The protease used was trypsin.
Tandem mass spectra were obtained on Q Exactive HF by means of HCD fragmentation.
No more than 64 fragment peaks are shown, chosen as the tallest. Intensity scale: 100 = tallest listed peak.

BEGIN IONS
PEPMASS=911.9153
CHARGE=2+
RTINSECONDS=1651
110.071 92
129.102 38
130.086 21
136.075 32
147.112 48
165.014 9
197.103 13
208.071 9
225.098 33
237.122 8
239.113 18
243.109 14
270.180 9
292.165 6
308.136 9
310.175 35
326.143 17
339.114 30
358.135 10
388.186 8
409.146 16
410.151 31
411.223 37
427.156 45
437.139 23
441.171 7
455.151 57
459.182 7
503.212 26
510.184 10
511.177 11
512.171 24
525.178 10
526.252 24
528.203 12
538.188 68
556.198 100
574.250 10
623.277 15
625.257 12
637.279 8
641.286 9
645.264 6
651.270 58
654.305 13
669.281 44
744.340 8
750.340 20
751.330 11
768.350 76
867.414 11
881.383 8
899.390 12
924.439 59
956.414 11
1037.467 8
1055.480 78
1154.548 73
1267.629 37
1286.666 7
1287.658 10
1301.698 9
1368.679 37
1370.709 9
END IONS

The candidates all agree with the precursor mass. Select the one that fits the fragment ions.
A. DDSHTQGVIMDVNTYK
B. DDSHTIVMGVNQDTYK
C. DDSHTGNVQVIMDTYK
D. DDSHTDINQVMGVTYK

DDSHTIVMGVNQDTYK, option B. Count the b and y ions that match: 7 for A, 17 for B, 8 for C and 7 for D.

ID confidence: very strong
Fragment annotation:
147.112 → y1 +K
310.175 → y2 +Y
411.223 → y3 +T
526.252 → y4 +D
654.305 → y5 +Q
867.414 → y7 +VN
924.439 → y8 +G
1154.548 → y10 +VM
1267.629 → y11 +I
1368.679 → y12 +T
455.151 → b4
556.198 → b5 +T
669.281 → b6 +I
768.350 → b7 +V
899.390 → b8 +M
956.414 → b9 +G
1055.480 → b10 +V
129.102 → y1-18
130.086 → y1-17
292.165 → y2-18
637.279 → y5-17
751.330 → y6-17
437.139 → b4-18
538.188 → b5-18
651.270 → b6-18
750.340 → b7-18
881.383 → b8-18
1037.467 → b10-18
427.156 → a4
528.203 → a5
641.286 → a6
197.103 → internal-SH-28
225.098 → internal-SH
239.113 → internal-HT
243.109 → internal-NQ
308.136 → internal-SHT-18
326.143 → internal-SHT
358.135 → internal-NQD
441.171 → internal-DSHT
459.182 → internal-NQDT
110.071 → immonium H
136.075 → immonium Y